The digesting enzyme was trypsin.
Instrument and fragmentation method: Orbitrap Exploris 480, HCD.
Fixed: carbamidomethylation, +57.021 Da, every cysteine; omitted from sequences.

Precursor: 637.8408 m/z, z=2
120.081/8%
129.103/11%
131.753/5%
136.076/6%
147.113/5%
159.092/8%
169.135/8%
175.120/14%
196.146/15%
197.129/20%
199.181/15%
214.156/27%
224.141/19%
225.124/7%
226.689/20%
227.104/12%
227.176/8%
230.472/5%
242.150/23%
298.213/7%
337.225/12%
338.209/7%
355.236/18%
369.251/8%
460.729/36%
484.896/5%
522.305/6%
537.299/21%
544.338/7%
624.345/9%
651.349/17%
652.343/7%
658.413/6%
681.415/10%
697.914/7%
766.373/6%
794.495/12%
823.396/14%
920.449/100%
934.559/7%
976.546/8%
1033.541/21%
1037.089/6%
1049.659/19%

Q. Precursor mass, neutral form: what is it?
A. Mass (neutral) 1273.667 Da, computed as (m/z − 1.00728) × 2.

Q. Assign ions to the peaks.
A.
- 175.120: y1
- 522.305: y4
- 651.349: y5
- 766.373: y6
- 823.396: y7
- 920.449: y8
- 460.729: y8^2
- 1033.541: y9
- 242.150: b2
- 355.236: b3
- 624.345: b6
- 224.141: b2-H2O
- 225.124: b2-NH3
- 337.225: b3-H2O
- 338.209: b3-NH3
- 214.156: a2
- 199.181: internal-LL-CO
- 227.176: internal-LL
- 120.081: imm. F

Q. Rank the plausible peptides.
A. QLLPGDEFSLR
Conf.: 0.99
Runners-up: -

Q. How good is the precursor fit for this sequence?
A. Compared with the calculated m/z (637.8406), the error amounts to +0.3 ppm.

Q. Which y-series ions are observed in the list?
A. y1, y4, y5, y6, y7, y8 and y9.

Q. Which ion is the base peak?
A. The peak at m/z 920.449 is y8: the last 8 residues (PGDEFSLR), charge 1+.

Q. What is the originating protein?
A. Insulin gene enhancer protein ISL-2 (ISL2, Q96A47), residues 123 to 133.